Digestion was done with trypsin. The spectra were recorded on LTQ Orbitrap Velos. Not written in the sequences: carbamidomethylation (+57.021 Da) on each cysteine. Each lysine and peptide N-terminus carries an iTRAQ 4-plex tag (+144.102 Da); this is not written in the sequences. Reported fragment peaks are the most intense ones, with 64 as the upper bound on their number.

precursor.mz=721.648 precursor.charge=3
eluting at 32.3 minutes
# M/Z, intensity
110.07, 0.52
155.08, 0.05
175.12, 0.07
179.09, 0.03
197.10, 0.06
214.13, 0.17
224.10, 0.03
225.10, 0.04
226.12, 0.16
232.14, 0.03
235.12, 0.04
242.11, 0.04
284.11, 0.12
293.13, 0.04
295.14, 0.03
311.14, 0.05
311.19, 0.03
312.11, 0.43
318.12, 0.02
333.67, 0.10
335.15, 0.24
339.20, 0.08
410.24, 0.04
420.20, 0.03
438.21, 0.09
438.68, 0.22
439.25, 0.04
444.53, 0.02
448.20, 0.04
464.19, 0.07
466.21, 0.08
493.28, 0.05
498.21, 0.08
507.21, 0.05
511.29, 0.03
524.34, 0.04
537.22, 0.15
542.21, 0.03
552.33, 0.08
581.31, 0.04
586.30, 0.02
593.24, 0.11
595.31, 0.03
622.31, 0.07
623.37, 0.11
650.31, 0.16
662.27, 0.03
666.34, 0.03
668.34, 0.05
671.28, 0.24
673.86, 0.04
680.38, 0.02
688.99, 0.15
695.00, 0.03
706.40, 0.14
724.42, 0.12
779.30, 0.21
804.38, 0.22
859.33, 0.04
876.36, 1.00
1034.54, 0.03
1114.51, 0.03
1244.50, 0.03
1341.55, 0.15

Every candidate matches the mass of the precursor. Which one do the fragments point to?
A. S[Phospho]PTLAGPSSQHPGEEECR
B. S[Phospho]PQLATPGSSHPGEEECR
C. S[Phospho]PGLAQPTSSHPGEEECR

B

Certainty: near certain, 99%
Fragment ions:
110.07: imm. H
155.08: int. PG
175.12: y1+
197.10: int. SH-CO
224.10: int. PGS-H2O
225.10: int. SH
226.12: int. PQ
235.12: int. HP
242.11: int. PGS
284.11: a1+
311.19: b2-H3PO4+
312.11: b1+
318.12: y2-NH3+
335.15: y2+
339.20: int. PQL
410.24: int. PQLA
438.68: y7++
464.19: y3+
466.21: int. PGSSH
498.21: y8-H2O++
507.21: y8++
511.29: int. PQLAT
537.22: b3+
542.21: y9-NH3++
552.33: b4-H3PO4+
593.24: y4+
595.31: b11-H3PO4++
622.31: a4+
623.37: b5-H3PO4+
650.31: b4+
662.27: y12-H2O++
671.28: y12++
688.99: precursor-H3PO4+++
724.42: b6-H3PO4+
779.30: y6+
804.38: b6-H2O+
859.33: y7-NH3+
876.36: y7+
1244.50: y11+
1341.55: y12+